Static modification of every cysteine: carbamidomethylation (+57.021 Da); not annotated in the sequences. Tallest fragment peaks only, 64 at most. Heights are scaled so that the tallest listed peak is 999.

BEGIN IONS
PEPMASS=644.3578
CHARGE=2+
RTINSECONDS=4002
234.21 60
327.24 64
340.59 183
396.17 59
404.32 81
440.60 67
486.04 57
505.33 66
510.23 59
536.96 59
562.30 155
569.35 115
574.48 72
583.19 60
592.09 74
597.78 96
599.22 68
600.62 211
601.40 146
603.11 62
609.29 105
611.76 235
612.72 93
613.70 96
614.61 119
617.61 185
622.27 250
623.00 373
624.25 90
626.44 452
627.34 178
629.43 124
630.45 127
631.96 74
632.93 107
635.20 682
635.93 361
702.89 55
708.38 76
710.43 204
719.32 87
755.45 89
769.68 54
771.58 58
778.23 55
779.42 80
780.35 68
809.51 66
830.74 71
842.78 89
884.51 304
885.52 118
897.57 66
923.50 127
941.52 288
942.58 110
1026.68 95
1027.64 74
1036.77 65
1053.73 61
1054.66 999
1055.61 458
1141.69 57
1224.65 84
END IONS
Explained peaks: 234.21: y2+, 404.32: y4+, 719.32: y6+, 327.24: b3+, 569.35: b5+, 755.45: b6+, 884.51: b7+, 941.52: b8+, 1054.66: b9+, 923.50: b8-H2O+, 1036.77: b9-H2O+, 635.20: precursor-H2O++, 885.52: b7+ 13C, 942.58: b8+ 13C, 1055.61: b9+ 13C
Candidate: AVRLEWEGIKS [secure]
Modifications: none; Molecular formula: C58H94N16O17; Monoisotopic mass: 1286.6983 Da; Error: +2.1 ppm; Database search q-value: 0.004; Protein match: Orotidine 5'-phosphate decarboxylase (pyrF, P25971); Residues: 229-239; Order not shown by the fragments: A1-R3, L4-E5, K10-S11

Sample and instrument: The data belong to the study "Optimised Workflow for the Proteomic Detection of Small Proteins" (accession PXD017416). This sample is of Bacillus subtilis subsp. subtilis str. 168 origin. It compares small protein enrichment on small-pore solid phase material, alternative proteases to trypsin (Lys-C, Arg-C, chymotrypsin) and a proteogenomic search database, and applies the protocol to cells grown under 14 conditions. Sample conditions: strain: 168 trp+; material: cells; extract: Lys-C digest; method: LTQ Orbitrap Elite, CID. Enzymatic digestion was performed using trypsin. Fragmentation | CID. The fragment scans are low resolution (about ±0.5 m/z).